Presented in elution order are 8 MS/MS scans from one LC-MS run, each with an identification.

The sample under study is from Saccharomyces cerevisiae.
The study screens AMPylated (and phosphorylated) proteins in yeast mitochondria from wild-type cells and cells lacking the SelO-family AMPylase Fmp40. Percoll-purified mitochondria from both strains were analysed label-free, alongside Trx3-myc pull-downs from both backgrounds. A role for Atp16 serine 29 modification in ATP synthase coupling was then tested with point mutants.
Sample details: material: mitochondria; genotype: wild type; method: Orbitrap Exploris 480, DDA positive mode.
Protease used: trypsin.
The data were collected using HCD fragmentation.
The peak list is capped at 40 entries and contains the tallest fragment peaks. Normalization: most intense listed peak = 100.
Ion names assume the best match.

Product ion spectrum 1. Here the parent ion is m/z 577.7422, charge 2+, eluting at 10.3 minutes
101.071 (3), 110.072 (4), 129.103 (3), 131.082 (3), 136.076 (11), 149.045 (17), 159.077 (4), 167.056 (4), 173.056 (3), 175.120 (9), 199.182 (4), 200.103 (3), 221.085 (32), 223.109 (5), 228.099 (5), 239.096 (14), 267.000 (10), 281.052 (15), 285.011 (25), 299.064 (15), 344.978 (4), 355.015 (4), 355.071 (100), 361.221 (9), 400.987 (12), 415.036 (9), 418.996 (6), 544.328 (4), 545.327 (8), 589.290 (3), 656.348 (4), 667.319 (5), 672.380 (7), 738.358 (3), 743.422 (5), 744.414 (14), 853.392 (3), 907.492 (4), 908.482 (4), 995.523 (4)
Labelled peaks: 175.120 y1+ +R, 667.319 y6+, 738.358 y7+ +A, 853.392 y8+ +D, 173.056 b2+ +GD
Sequence: GDEDAGSFSNR - 0.90
Mass error: +5.4 ppm

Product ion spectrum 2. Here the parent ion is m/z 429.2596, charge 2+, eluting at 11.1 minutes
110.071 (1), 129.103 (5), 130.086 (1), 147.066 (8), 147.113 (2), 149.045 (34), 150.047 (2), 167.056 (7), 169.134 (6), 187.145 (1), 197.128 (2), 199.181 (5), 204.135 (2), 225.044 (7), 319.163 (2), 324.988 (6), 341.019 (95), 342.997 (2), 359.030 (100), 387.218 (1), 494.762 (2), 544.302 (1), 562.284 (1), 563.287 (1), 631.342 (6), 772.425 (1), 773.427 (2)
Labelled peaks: 147.113 y1+ +K, 544.302 y6+, 631.342 y7+ +S, 129.103 y1-H2O+, 130.086 y1-NH3+, 199.181 a2+
Sequence: LISGPTAAK - 0.90
Mass error: +3.3 ppm

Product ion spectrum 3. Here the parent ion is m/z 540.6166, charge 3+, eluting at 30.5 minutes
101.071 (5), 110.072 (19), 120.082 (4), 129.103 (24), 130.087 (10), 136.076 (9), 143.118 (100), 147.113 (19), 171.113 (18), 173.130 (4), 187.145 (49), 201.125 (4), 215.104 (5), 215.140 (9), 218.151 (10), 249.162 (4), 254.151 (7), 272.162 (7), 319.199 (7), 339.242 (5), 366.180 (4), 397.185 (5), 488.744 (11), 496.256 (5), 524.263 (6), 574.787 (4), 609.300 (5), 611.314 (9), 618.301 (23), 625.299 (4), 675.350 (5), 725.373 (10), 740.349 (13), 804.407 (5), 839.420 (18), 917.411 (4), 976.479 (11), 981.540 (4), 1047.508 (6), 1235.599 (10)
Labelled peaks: 147.113 y1+ +K, 218.151 y2+ +A, 319.199 y3+ +T, 611.314 y5+ +YE, 740.349 y6+ +E, 839.420 y7+ +V, 976.479 y8+ +H, 488.744 y8++, 1047.508 y9+ +A, 524.263 y9++, 574.787 y10++ +T, 1235.599 y11+ +S, 618.301 y11++, 725.373 y13++ +TI, 171.113 b2+ +GI, 272.162 b3+ +T, 129.103 y1-H2O+, 130.087 y1-NH3+, 201.125 y2-NH3+, 609.300 y11-H2O++, 254.151 b3-H2O+, 143.118 a2+, 187.145 internal-IT-CO, 215.140 internal-IT, 366.180 internal-HVE, 397.185 internal-STAH, 110.072 imm. H, 136.076 imm. Y
Sequence: GITISTAHVEYETAK - 0.99
Mass error: +4.8 ppm

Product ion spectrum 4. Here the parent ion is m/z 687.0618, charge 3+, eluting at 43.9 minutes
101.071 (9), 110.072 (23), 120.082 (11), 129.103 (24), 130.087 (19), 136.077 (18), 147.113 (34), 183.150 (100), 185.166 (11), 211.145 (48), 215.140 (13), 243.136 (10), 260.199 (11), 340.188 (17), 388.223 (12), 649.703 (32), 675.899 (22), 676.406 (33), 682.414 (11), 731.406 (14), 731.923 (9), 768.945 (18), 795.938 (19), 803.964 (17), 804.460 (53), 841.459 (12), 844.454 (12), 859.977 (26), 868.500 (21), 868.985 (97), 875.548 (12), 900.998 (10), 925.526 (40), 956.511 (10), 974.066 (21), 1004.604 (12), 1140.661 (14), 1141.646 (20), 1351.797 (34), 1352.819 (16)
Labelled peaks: 147.113 y1+ +K, 260.199 y2+ +I, 1140.661 y9+, 675.899 y11++ +PL, 803.964 y14++ +AGQ, 211.145 b2+ +IP, 129.103 y1-H2O+, 130.087 y1-NH3+, 859.977 y15-NH3++, 183.150 a2+, 340.188 internal-PIE, 101.071 imm. Q, 110.072 imm. H, 120.082 imm. F, 676.406 y11++ iso1
Sequence: IPIEAGQPLHETRPFLIK - 0.90
Mass error: +0.5 ppm

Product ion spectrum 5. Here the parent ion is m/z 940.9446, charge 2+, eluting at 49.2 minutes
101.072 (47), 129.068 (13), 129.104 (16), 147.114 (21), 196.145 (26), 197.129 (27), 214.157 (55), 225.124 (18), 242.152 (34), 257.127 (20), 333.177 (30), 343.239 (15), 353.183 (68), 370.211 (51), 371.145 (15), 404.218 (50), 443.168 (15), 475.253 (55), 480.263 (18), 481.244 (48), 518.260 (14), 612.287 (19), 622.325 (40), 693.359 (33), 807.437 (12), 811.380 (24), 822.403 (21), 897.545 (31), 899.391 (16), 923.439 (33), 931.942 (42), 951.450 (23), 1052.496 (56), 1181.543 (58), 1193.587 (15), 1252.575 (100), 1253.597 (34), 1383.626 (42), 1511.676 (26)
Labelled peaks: 147.114 y1+ +K, 333.177 y3+ +GE, 404.218 y4+ +A, 475.253 y5+ +A, 622.325 y6+ +F, 693.359 y7+ +A, 822.403 y8+ +E, 951.450 y9+ +E, 1052.496 y10+ +T, 1181.543 y11+ +E, 1252.575 y12+ +A, 1383.626 y13+ +M, 1511.676 y14+ +Q, 242.152 b2+ +QL, 370.211 b3+ +Q, 129.104 y1-H2O+, 225.124 b2-NH3+, 353.183 b3-NH3+, 480.263 b4-H2O+, 481.244 b4-NH3+, 612.287 b5-NH3+, 811.380 b7-H2O+, 101.072 a1+, 214.157 a2+, 931.942 precursor-H2O++, 129.068 internal-AG, 257.127 internal-QQ
Sequence: QLQQMAETEEAFAAGEK - 0.99
Mass error: +6.6 ppm

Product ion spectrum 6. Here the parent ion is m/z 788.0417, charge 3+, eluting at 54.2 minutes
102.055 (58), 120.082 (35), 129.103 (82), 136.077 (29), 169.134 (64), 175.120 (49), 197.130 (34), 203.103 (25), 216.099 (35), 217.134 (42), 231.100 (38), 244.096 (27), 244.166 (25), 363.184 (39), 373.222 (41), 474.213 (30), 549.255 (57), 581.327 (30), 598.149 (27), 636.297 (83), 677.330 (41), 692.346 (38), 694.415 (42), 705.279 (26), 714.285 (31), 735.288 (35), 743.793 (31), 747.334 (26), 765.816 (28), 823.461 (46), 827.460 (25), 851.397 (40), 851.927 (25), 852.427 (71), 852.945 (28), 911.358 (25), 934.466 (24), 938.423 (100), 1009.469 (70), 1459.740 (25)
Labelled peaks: 549.255 y5+, 636.297 y6+ +S, 851.397 y8+ +SQ, 938.423 y9+ +S, 1009.469 y10+ +A, 581.327 b5+, 694.415 b6+ +I, 823.461 b7+ +E, 677.330 b12++, 129.103 y1-H2O+, 747.334 y7-NH3+, 197.130 a2+, 102.055 imm. E
Sequence: (pyro)-QLIKDIEEGTNEASSQSSSNNK - 0.90
Mass error: +4.3 ppm

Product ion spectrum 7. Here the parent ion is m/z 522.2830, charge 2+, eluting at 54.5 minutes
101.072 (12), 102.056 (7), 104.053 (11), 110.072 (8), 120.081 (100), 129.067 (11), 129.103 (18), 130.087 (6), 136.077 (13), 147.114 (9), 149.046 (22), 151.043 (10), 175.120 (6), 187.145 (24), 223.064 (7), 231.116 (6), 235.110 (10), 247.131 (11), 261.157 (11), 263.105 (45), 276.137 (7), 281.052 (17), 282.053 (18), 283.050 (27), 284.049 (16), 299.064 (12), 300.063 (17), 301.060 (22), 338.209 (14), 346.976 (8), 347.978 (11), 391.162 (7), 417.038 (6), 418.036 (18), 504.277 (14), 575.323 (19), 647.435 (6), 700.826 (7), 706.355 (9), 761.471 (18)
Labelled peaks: 147.114 y1+ +K, 261.157 y2+ +N, 504.277 y5+ +SGV, 575.323 y6+ +A, 706.355 y7+ +M, 338.209 b3+ +(pyro)-QLL, 129.103 y1-H2O+, 130.087 y1-NH3+, 101.072 imm. Q, 104.053 imm. M
Sequence: (pyro)-QLLMASGVNK - 0.90
Mass error: +3.2 ppm

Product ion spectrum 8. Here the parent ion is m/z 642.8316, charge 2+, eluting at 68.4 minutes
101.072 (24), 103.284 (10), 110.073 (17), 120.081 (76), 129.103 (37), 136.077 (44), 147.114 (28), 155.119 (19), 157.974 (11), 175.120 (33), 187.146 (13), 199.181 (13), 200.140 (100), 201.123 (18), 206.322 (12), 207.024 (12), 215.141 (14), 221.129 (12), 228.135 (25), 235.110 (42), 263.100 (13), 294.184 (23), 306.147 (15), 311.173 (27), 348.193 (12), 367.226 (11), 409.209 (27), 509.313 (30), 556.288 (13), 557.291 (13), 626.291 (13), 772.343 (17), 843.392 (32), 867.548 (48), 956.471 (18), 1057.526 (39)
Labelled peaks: 147.114 y1+ +K, 409.209 y3+ +FD, 556.288 y4+ +F, 772.343 y6+ +ES, 843.392 y7+ +A, 956.471 y8+ +L, 1057.526 y9+ +T, 228.135 b2+ +NL, 129.103 y1-H2O+, 626.291 y5-NH3+, 311.173 b3-H2O+, 200.140 a2+, 187.146 internal-LT-CO, 215.141 internal-LT, 235.110 internal-SF, 120.081 imm. F
Sequence: NLTLAESFFDK - 0.99
Mass error: +6.9 ppm